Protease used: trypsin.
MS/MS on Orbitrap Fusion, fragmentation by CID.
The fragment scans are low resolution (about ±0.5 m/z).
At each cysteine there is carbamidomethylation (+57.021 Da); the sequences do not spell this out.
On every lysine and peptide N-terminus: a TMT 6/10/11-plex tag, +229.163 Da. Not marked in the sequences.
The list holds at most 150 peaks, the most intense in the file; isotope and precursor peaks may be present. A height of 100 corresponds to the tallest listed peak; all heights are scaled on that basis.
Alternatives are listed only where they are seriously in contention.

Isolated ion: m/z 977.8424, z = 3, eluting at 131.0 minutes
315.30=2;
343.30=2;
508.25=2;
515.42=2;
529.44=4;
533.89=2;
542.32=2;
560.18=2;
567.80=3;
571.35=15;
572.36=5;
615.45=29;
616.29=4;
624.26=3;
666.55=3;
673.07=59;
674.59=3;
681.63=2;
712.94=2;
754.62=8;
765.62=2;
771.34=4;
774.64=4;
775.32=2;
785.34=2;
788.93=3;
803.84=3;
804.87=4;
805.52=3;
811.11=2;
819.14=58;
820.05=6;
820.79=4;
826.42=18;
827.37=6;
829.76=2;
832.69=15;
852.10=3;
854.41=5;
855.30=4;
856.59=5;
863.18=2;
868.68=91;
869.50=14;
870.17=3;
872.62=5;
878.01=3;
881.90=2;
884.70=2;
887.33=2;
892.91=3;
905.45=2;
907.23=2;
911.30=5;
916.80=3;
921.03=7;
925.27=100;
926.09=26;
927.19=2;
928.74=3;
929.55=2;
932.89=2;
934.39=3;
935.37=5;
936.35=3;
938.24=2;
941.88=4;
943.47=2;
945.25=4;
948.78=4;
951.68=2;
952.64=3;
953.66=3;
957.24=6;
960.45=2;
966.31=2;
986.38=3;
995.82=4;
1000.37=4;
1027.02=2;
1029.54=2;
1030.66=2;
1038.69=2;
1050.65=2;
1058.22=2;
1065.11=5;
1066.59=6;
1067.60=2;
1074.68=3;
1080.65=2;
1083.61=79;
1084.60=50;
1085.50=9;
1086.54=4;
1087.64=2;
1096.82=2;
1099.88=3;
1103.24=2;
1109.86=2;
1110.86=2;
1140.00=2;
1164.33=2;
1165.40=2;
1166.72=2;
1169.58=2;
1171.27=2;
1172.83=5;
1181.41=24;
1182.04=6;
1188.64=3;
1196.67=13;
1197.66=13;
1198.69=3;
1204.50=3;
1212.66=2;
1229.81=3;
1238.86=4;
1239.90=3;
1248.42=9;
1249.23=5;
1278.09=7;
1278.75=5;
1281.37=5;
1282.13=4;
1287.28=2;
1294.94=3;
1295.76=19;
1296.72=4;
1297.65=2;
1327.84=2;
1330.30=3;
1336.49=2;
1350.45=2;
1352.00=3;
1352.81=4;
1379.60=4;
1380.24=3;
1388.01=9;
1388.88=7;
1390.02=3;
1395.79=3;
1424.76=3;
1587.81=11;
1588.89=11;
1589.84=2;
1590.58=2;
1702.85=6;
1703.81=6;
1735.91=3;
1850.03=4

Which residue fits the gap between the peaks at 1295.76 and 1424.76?
The residue matching the gap of 129.00 is glutamate (E), residue mass 129.04.

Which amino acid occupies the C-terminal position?
R, arginine.

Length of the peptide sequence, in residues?
Peptide length = 21 residues.

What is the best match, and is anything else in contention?
IIDKEGDDYEVIPNSNFYVSR
Conf.: 99%

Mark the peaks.
872.62: y7, 1083.61: y9, 1196.67: y10, 1295.76: y11, 1424.76: y12, 1587.81: y13, 1702.85: y14, 852.10: y14++, 1181.41: y18++, 826.42: y19+++, 571.35: b3, 928.74: b4, 1229.81: b7, 615.45: b7++, 673.07: b8++, 754.62: b9++, 819.14: b10++, 1735.91: b11, 868.68: b11++, 925.27: b12++, 1066.59: y9-NH3, 572.36: b3 iso1, 1067.60: y9-NH3 iso1, 1084.60: y9 iso1, 1296.72: y11 iso1, 1588.89: y13 iso1, 1703.81: y14 iso1

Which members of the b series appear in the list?
b3, b4, b7, b8, b9, b10, b11 and b12.